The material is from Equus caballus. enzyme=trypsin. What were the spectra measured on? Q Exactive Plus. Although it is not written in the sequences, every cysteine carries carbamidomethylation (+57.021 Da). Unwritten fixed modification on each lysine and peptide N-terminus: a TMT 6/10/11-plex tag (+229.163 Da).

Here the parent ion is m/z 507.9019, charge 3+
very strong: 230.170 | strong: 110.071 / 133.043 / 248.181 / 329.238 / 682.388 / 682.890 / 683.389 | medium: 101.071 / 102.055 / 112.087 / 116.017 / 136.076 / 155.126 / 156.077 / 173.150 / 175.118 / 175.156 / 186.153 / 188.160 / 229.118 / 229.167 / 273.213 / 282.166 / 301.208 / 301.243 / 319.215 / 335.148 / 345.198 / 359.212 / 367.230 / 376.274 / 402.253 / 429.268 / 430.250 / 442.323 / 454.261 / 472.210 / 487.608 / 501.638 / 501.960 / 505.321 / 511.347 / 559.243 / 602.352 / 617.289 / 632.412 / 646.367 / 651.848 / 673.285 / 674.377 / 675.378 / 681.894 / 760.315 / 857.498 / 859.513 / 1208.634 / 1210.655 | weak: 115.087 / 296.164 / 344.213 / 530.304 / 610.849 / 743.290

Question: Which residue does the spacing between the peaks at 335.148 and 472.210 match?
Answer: The match is histidine (H): gap 137.062, residue mass 137.059.

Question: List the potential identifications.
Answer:
  VLCCSNSHCR (99%)

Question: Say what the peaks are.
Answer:
| m/z | ion |
|---|---|
| 175.12 | y1+ |
| 335.15 | y2+ |
| 472.21 | y3+ |
| 559.24 | y4+ |
| 673.29 | y5+ |
| 760.32 | y6+ |
| 329.24 | b1+ |
| 442.32 | b2+ |
| 602.35 | b3+ |
| 743.29 | y6-NH3+ |
| 301.24 | a1+ |
| 110.07 | Imm-H |
| 112.09 | Imm-R-NH3 |
| 133.04 | Imm-C(cam) |
| 230.17 | cleaved tag |